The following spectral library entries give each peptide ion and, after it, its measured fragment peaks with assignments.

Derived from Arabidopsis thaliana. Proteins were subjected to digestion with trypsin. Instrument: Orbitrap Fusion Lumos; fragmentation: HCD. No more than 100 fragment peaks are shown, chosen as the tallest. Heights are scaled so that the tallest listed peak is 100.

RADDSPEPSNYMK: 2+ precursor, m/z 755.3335
129.102	25	y1-H2O
130.086	15	y1-NH3
136.076	38	immonium Y
147.113	29	y1
155.082	3	?
157.097	4	SP-CO internal
167.081	3	SP-H2O internal
175.119	9	?
178.356	7	?
185.055	3	?
185.092	5	SP internal
231.061	6	DD internal
240.134	3	?
244.093	4	?
250.119	4	?
260.142	4	y2-H2O
267.115	5	?
271.141	3	?
272.171	3	?
278.153	29	y2
281.125	13	PSN-H2O internal
289.162	8	?
299.135	16	PSN internal
304.133	4	?
343.172	16	b3
360.104	5	?
361.183	3	?
386.164	3	b7(2+)
386.216	3	?
388.230	6	?
417.178	3	?
434.203	8	?
441.217	10	y3
458.199	61	b4
462.198	10	PSNY internal
474.146	7	?
502.278	17	?
512.720	3	?
516.288	22	?
526.227	4	b10-H2O(2+)
528.204	3	b5-NH3
535.231	5	b10(2+)
542.294	3	?
545.231	17	b5
555.257	6	y4
573.215	4	?
577.276	5	?
593.237	3	PSNYM internal
615.357	7	?
616.762	18	b11(2+)
642.288	7	b6
678.323	5	?
714.830	3	?
717.367	7	?
722.321	6	y6-NH3
723.831	3	?
724.409	6	?
737.821	3	?
739.344	31	y6
743.332	19	a7
746.326	9	parent-H2O(2+)
746.827	21	parent-NH3(2+)
753.312	3	b7-H2O
771.326	100	b7
775.386	7	?
787.426	3	?
803.388	6	?
806.380	9	?
815.386	3	?
831.408	15	?
832.409	38	?
868.380	4	b8
907.427	11	?
927.411	6	a9
930.478	5	?
937.397	9	b9-H2O
943.437	6	?
955.410	16	b9
960.465	15	?
965.438	5	y8
966.461	3	?
972.440	3	?
1008.473	12	?
1041.454	8	a10
1051.447	4	b10-H2O
1052.458	21	?
1069.451	55	b10
1079.512	4	?
1120.497	11	?
1167.509	5	?
1187.502	4	?
1189.505	3	?
1204.516	27	a11
1207.525	18	?
1215.493	3	b11-NH3
1232.512	28	b11
1318.523	3	?
1335.555	15	y12-H2O
1363.550	15	b12
1381.555	3	?
How sure: secure, 99%

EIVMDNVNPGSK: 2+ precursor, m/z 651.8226
120.080	34	?
129.102	58	y1-H2O
130.086	24	y1-NH3
136.075	36	?
141.102	41	?
147.112	54	y1
166.060	12	?
169.097	49	?
175.118	38	?
178.345	25	?
183.112	19	?
185.164	10	?
186.087	13	?
187.144	9	?
195.087	31	?
197.128	17	?
199.107	30	?
200.139	23	?
201.123	29	?
203.120	22	?
215.138	100	a2
225.123	13	b2-H2O
226.118	31	?
227.102	66	?
228.134	44	?
229.117	13	?
234.143	9	y2
240.134	13	?
243.133	52	b2
244.130	20	?
246.180	20	?
249.159	9	?
257.139	13	?
262.139	20	?
268.108	13	?
270.144	10	?
276.166	15	?
285.134	46	?
298.139	80	?
299.207	9	?
316.150	14	?
324.191	22	b3-H2O
326.171	29	?
342.202	16	b3
351.202	16	?
358.156	14	?
359.029	10	?
369.214	14	?
375.224	10	?
388.219	92	y4
394.208	12	?
409.209	42	?
471.220	12	?
485.231	11	y5-NH3
488.224	35	?
502.261	31	y5
504.266	12	?
536.282	21	?
551.289	13	?
556.791	12	?
575.303	17	?
588.317	16	?
601.332	10	y6
608.340	34	?
609.329	95	?
615.816	25	?
630.327	25	?
630.819	16	?
634.321	23	?
635.306	49	?
642.333	15	?
656.313	10	?
661.334	35	?
703.363	11	?
715.374	22	y7
737.344	11	?
738.343	26	?
759.356	10	?
804.410	28	?
830.401	63	y8
852.371	12	?
853.370	34	?
855.379	24	?
878.392	11	?
905.459	78	?
944.433	11	?
961.445	59	y9
968.420	10	?
975.469	55	?
977.453	11	?
984.416	17	?
985.423	35	?
986.415	65	?
1004.526	47	?
1018.518	10	?
1055.468	10	?
1060.510	35	y10
1074.561	13	?
1123.528	14	?
1133.567	29	?
How sure: secure, 99%

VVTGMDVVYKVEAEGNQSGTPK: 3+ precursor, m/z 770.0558
171.149	93	a2
173.092	17	?
175.119	9	?
178.345	23	?
187.072	7	?
199.108	13	?
199.144	50	b2
201.124	10	?
214.120	12	?
226.156	7	y2-H2O
227.103	13	?
230.115	8	?
244.166	36	y2
271.141	52	?
278.154	14	?
284.125	20	?
290.118	8	TGM internal
292.167	11	?
304.097	6	GMD internal
327.130	8	?
338.220	13	?
339.204	11	b4-H2O
341.146	6	?
355.162	8	?
356.229	10	?
384.224	7	y4-H2O
391.238	17	?
403.166	10	GMDV internal
405.145	24	TGMD internal
413.167	9	?
426.202	8	?
452.181	7	?
470.190	6	?
476.219	10	?
486.204	9	?
489.264	9	y5
504.214	19	?
578.795	21	?
583.275	6	?
603.284	14	b6
611.320	12	?
612.384	35	?
654.833	7	?
655.332	38	?
663.853	10	?
673.342	7	?
682.359	16	?
683.357	16	?
683.844	22	?
684.347	22	b7-H2O
727.419	10	?
737.357	14	?
754.376	8	y14(2+)
754.876	10	y14(2+)+i
755.368	7	?
766.354	6	?
783.408	30	b8-H2O
784.412	35	?
788.392	23	y8
803.908	7	y15(2+)
853.443	6	y16(2+)
853.948	7	y16(2+)+i
886.517	7	?
896.491	18	?
897.495	33	?
910.960	7	y17(2+)
911.454	13	y17(2+)+i
917.436	12	y9
949.440	50	?
958.465	8	?
976.482	6	y18(2+)
988.471	23	y10
993.506	10	?
999.602	9	?
1005.490	15	?
1026.535	14	?
1046.509	10	y20-H2O(2+)
1055.509	37	y20(2+)
1082.554	23	?
1083.559	55	?
1096.508	32	?
1097.529	15	?
1099.510	8	y11-H2O
1100.507	8	y11-H2O+i
1117.513	35	y11
1149.569	8	?
1156.580	100	?
1194.589	8	?
1195.585	8	?
1199.568	6	y12-NH3
1211.600	12	?
1212.601	21	?
1216.583	32	y12
1309.656	9	?
1326.674	7	y13-H2O
1344.676	16	y13
1366.675	12	?
1507.734	18	y14
1606.807	7	y15
1607.801	8	y15+i
How sure: secure, 99%